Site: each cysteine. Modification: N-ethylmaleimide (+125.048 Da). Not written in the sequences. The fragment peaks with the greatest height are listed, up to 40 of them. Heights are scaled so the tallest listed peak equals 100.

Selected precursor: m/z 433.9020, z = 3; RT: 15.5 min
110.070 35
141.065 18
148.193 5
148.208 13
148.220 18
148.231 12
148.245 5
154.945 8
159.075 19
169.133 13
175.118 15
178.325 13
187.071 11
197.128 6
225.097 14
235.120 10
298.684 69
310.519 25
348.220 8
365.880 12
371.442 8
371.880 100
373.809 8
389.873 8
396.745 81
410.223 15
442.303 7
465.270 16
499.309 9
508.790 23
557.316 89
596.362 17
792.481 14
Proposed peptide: ADPSHPVPPARR (99%)
Elemental formula: C56H90N20O16
Calculated monoisotopic mass: 1298.6844 Da
Precursor error: -0.2 ppm
Explained intensity: 78%
Bonds covered: 9 of 11
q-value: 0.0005
Stretches of unproven order: P9-R11
Matched peaks: y10^3 at 371.88, y10^2 at 557.32, y7^2 at 396.75, y5^2 at 298.68, H immonium at 110.07, y9^2 at 508.79, a2 at 159.08, y5 at 596.36, y8^2 at 465.27, y1 at 175.12, y11^3 at 410.22, y7 at 792.48, SH internal at 225.10, PV-28 internal at 169.13, b2 at 187.07, HP internal at 235.12, y4 at 499.31, y6^2 at 348.22, PV internal at 197.13

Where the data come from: Species in the dataset: Yarrowia lipolytica and Rhodotorula toruloides. The sample: strain: IFO0880; material: cells; method: label-free data-dependent acquisition, Orbitrap Fusion Lumos. Cleaved with trypsin. Fragmentation: HCD.